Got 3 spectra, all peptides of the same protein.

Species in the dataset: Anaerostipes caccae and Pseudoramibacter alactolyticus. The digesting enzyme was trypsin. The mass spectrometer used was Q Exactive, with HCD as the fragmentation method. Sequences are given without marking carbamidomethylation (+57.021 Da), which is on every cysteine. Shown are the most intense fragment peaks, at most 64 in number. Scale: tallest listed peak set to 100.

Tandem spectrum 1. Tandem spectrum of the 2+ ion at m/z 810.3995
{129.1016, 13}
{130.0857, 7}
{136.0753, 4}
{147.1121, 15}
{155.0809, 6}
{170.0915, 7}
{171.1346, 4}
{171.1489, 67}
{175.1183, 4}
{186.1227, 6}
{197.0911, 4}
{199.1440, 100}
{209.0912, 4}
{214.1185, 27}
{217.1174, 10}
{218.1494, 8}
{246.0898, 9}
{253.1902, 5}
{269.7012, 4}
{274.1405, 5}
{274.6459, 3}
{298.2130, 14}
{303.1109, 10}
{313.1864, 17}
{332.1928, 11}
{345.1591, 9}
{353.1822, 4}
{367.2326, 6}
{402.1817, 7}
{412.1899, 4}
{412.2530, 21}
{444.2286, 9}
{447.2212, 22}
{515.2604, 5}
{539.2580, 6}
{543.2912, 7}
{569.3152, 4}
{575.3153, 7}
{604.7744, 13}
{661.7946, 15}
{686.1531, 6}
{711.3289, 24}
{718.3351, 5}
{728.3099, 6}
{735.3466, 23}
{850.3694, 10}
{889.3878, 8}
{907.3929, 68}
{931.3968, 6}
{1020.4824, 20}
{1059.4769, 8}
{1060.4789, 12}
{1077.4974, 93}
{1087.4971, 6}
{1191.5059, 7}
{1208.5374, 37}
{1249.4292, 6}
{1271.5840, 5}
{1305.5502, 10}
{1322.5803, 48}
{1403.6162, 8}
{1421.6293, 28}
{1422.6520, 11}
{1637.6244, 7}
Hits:
#1 VVVNMGLGDCKDNAK | 99%
Ions assigned:
ion	m/z
y1-18	129.1016
y1-17	130.0857
y1	147.1121
a2	171.1489
internal VN-28	186.1227
b2	199.1440
internal VN	214.1185
y2	218.1494
internal NM	246.0898
b3	298.2130
internal NMG	303.1109
internal VVN	313.1864
y3	332.1928
internal VNM	345.1591
internal VNMG	402.1817
b4	412.2530
internal VVNM	444.2286
y4	447.2212
y10^2	539.2580
b5	543.2912
y5	575.3153
y11^2	604.7744
y12^2	661.7946
y13^2	711.3289
y6	735.3466
y7	850.3694
y8-18	889.3878
y8	907.3929
y9	1020.4824
y10-18	1059.4769
y10-17	1060.4789
y10	1077.4974
y11-17	1191.5059
y11	1208.5374
b12-17	1271.5840
y12-17	1305.5502
y12	1322.5803

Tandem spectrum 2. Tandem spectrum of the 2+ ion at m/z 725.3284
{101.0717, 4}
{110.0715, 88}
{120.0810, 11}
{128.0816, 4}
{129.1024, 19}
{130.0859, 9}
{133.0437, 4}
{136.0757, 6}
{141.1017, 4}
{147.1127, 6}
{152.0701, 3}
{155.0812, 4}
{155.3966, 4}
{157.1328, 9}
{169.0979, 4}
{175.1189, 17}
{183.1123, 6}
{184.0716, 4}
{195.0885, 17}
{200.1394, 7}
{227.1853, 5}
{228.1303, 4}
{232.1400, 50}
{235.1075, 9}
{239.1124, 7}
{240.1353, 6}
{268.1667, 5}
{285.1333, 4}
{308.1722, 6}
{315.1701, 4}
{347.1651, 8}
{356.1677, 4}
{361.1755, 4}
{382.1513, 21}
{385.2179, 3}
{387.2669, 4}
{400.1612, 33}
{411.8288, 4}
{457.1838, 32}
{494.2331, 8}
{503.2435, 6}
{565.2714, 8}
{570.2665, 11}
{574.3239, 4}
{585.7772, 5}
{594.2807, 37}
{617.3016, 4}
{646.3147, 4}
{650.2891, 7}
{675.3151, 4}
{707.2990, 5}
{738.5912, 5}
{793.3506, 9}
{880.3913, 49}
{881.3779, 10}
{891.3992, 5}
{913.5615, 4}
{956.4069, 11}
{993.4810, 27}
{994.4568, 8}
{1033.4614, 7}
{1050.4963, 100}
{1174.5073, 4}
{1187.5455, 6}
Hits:
#1 DFHGLSNNAFDGR | 99%
Ions assigned:
ion	m/z
imm(H)	110.0715
imm(F)	120.0810
y1	175.1189
internal HG	195.0885
y2	232.1400
a2	235.1075
internal FH	285.1333
internal HGL	308.1722
y3	347.1651
b3-18	382.1513
b3	400.1612
b4	457.1838
y4	494.2331
y5	565.2714
b5	570.2665
y11^2	594.2807
y7	793.3506
y8	880.3913
y9	993.4810
y10-17	1033.4614
y10	1050.4963
y11	1187.5455

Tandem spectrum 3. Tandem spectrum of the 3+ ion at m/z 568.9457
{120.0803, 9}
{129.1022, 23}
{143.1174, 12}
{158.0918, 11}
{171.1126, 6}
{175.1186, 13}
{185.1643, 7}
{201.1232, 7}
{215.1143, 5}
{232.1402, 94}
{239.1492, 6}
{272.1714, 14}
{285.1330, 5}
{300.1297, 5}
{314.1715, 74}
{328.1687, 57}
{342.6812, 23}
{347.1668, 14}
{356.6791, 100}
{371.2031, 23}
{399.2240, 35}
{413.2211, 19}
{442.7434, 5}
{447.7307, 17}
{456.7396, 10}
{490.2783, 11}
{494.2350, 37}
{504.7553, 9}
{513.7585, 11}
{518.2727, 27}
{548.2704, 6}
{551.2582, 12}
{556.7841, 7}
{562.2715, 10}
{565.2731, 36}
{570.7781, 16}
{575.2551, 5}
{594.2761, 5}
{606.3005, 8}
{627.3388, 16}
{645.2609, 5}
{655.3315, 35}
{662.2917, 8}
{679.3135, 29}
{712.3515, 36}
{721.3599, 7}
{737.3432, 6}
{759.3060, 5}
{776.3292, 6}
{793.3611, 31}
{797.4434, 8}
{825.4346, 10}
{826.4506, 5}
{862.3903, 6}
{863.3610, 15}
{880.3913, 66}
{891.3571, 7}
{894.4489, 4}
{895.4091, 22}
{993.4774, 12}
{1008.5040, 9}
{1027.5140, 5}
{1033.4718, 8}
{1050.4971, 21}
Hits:
#1 VRDFHGLSNNAFDGR | 99%
Ions assigned:
ion	m/z
b2-17^2	120.0803
internal GL-28	143.1174
y1-17	158.0918
internal GL	171.1126
y1	175.1186
internal LS	201.1232
y2-17	215.1143
y2	232.1402
b2-17	239.1492
internal FH	285.1330
internal NNA	300.1297
b5^2	328.1687
y3	347.1668
b6^2	356.6791
b3	371.2031
b7^2	413.2211
b8-18^2	447.7307
b8^2	456.7396
a4	490.2783
y4	494.2350
b9-18^2	504.7553
b9^2	513.7585
b4	518.2727
b10-17^2	562.2715
y5	565.2731
b10^2	570.7781
y11^2	594.2761
b11^2	606.3005
a5	627.3388
b5	655.3315
y6-17	662.2917
y6	679.3135
b6	712.3515
b13^2	737.3432
y7-17	776.3292
y7	793.3611
a7	797.4434
b7	825.4346
y8-17	863.3610
y8	880.3913
b8-18	894.4489
y9	993.4774
b9-18	1008.5040
y10-17	1033.4718
y10	1050.4971

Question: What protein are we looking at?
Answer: Large ribosomal subunit protein uL5 (rplE, E6MHL4, Pseudoramibacter alactolyticus).

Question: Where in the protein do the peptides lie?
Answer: VVVNMGLGDCKDNAK (31-45), VRDFHGLSNNAFDGR (108-122), DFHGLSNNAFDGR (110-122).

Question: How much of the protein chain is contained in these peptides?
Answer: 17%, that is 30 of 176 residues.